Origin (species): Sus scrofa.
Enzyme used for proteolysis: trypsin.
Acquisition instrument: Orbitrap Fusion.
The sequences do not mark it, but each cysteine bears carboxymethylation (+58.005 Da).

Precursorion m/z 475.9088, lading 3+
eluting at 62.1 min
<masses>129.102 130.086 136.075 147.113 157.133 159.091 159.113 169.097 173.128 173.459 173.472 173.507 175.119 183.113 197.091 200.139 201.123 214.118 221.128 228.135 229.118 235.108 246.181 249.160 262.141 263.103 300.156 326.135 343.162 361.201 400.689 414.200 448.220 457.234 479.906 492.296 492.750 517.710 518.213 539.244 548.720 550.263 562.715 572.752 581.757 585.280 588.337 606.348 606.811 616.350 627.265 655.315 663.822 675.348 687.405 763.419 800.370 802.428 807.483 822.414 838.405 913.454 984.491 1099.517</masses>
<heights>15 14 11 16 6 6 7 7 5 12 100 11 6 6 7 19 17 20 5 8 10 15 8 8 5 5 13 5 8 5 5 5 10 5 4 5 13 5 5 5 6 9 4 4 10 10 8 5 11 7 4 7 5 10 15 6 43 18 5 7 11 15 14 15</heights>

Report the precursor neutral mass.
1424.705 Da, which is the difference m/z − 1.00728 multiplied by 3.

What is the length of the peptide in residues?
12 residues.

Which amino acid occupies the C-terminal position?
Lysine (K)

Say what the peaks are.
147.11 y1 +K
262.14 y2 +D
448.22 y3 +W
585.28 y4 +H
800.37 y6 +SQ
400.69 y6²⁺
913.45 y7 +L
457.23 y7²⁺
984.49 y8 +A
492.75 y8²⁺
1099.52 y9 +D
550.26 y9²⁺
606.81 y10²⁺ +L
663.82 y11²⁺ +N
214.12 b2 +VN
129.10 y1-H2O
130.09 y1-NH3
655.32 y11-NH3²⁺
197.09 b2-NH3
300.16 int LDA
343.16 int NLD
414.20 int NLDA
159.09 imm(W)

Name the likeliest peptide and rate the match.
VNLDALSQHWDK (near certain)